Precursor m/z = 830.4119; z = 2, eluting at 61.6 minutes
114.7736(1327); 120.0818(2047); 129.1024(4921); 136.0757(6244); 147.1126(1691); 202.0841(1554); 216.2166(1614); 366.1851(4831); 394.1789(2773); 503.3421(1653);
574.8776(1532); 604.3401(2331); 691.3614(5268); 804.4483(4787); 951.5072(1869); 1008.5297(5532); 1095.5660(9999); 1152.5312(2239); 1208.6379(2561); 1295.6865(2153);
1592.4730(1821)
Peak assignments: 147.1126 = y1 +K; 604.3401 = y5; 691.3614 = y6 +S; 804.4483 = y7 +I; 951.5072 = y8 +F; 1008.5297 = y9 +G; 1095.5660 = y10 +S; 1208.6379 = y11 +L; 1295.6865 = y12 +S; 129.1024 = y1-H2O; 202.0841 = internal GSG; 120.0818 = imm F; 136.0757 = imm Y
Possible peptides:
1. YGSGSLSGFISQDTLK | confident
Elemental formula: C73H114N18O26
Monoisotopic mass: 1658.8152 Da
Precursor mass error: -3.6 ppm
Share of listed intensity explained: 74%
Cleavages seen: 9 of 15
Neutral mass: 1658.809 Da

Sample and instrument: The sample is from Aspergillus brasiliensis CBS 101740. Conditions of this sample: strain: CBS 101740; material: conidia; treatment: pulsed light; dose: 1.24 J/cm2. The proteins had been digested by trypsin. What were the spectra measured on? Q Exactive HF.